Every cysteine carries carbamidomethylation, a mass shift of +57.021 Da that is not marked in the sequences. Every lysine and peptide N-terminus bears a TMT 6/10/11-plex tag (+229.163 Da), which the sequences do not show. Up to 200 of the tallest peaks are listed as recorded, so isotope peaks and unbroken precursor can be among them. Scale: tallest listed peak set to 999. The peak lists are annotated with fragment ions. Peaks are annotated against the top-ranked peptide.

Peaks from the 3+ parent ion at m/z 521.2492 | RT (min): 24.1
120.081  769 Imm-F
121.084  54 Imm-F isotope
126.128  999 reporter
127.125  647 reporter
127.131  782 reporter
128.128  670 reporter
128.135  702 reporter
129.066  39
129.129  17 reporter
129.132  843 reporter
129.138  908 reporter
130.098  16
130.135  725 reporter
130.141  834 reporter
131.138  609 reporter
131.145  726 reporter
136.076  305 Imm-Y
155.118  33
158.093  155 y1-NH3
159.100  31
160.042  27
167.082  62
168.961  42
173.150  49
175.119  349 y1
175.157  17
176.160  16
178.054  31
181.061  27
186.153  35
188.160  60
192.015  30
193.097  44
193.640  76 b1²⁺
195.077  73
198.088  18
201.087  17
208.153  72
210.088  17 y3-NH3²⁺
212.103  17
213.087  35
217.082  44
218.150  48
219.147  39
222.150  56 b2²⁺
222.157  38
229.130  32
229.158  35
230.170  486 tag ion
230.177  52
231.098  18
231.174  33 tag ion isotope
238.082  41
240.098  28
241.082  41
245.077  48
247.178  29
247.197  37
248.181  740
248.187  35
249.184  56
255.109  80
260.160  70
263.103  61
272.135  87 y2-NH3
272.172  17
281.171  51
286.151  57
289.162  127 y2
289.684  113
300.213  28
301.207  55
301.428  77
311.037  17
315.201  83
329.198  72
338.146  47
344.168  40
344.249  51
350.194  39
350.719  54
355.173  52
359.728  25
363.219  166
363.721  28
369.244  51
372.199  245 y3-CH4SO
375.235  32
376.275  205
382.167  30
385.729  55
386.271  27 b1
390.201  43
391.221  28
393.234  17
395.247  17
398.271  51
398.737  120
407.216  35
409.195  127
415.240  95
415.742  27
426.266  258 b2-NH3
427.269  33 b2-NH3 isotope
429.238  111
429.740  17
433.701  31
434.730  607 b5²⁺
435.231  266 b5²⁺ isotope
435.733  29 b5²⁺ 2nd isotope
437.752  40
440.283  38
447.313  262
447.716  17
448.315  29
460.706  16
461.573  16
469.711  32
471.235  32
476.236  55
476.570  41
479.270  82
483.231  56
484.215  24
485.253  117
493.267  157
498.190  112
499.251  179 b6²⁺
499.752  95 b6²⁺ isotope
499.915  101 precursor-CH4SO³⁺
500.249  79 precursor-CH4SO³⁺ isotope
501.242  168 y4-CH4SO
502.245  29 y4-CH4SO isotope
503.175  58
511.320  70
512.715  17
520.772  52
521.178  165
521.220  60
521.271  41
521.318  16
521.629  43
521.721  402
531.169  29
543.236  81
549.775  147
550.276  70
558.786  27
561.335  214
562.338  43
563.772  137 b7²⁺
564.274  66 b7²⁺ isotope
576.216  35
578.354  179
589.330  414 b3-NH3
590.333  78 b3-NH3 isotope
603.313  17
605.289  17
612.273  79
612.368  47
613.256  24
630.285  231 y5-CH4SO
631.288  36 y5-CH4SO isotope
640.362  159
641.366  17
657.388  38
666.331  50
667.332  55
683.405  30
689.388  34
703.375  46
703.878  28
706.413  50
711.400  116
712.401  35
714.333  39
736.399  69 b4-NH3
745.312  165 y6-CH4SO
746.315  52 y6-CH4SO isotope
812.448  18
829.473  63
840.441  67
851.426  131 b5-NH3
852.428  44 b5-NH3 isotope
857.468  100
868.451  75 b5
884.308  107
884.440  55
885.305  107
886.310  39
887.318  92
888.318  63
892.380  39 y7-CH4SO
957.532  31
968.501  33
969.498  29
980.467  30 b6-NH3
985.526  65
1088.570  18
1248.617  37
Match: RGYFDEEM[+15.9949]NR
Estimated probability: 99%
PTMs: oxidation on M8; Elemental formula: C63[13C]4H101N18[15N]O22S; Calculated mass: 1560.7194 Da; Explained intensity: 61%; Precursor neutral mass: 1560.726 Da
Likely interfering peptide: ARAEAEQMAK (3+), giving y1 at 376.275; y2 at 447.313; y3 at 578.354; b4 at 657.388; y4 at 706.413; b6 at 857.468; b7 at 985.526

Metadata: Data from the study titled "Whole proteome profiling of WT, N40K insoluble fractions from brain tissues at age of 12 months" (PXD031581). Source species: Mus musculus. Conditions of this sample: run type: fraction series; material: hippocampus; time: 12 months of age; extract: RIPA-insoluble fraction (8 M urea, 2% SDS); tmt mix: wild type and N40K transgenic; fraction: 34. Proteolysis: trypsin. Instrument: Q Exactive HF, HCD.